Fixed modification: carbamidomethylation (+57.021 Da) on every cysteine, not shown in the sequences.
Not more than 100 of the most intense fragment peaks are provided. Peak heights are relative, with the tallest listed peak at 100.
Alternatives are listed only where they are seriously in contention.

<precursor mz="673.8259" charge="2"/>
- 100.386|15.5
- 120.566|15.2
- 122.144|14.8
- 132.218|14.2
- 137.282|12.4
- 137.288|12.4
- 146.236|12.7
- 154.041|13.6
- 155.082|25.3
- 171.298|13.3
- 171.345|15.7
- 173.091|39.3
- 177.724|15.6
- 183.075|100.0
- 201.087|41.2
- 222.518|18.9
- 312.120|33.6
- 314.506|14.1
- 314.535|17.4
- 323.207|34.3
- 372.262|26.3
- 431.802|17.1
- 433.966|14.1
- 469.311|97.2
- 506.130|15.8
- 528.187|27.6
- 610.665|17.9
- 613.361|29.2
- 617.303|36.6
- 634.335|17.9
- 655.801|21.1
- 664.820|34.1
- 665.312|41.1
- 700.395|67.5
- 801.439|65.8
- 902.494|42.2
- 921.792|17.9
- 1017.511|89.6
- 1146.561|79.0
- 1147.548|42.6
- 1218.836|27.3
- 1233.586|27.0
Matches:
1) [Acetyl]-ASEDTTSGSPPKK (0.99)
Elemental formula: C55H91N15O24 | Calculated mass: 1345.6361 Da | Intensity explained: 68% | Order not fixed by the main ion series: G8-S9, P11-K13
Explained peaks:
| m/z | ion |
|---|---|
| 372.262 | y3 |
| 469.311 | y4 |
| 613.361 | y6 |
| 700.395 | y7 |
| 801.439 | y8 |
| 902.494 | y9 |
| 1017.511 | y10 |
| 1146.561 | y11 |
| 1233.586 | y12 |
| 617.303 | y12++ |
| 201.087 | b2 |
| 183.075 | b2-H2O |
| 312.120 | b3-H2O |
| 528.187 | b5-H2O |
| 173.091 | a2 |
| 664.820 | prec-H2O++ |
| 665.312 | prec-NH3++ |
| 323.207 | internal-PPK |

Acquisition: The material is from Homo sapiens. The proteins had been digested by trypsin. Fragmentation: HCD.